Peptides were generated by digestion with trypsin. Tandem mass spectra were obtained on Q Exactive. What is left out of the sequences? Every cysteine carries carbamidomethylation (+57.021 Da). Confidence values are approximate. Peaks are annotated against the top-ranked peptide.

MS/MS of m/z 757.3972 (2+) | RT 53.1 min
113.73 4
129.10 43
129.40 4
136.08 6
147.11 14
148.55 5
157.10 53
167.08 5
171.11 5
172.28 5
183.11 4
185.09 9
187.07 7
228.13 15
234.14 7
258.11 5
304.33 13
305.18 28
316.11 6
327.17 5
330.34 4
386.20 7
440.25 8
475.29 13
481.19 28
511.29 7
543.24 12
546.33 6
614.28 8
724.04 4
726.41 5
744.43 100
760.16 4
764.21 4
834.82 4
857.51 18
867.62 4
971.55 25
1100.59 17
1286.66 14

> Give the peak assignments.
147.11 y1
234.14 y2
305.18 y3
475.29 y5
546.33 y6
744.43 y8
857.51 y9
971.55 y10
1100.59 y11
1286.66 y13
157.10 b2
228.13 b3
543.24 b6
726.41 y8-H2O
129.10 a2
171.11 VA internal
187.07 GE internal
258.11 AGE internal
316.11 GEE internal
327.17 PTAG internal
440.25 PTAGI internal
511.29 PTAGIA internal

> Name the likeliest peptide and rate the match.
GVAGEENLPTAGIASK
Estimated probability: 0.99

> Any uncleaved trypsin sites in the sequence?
None.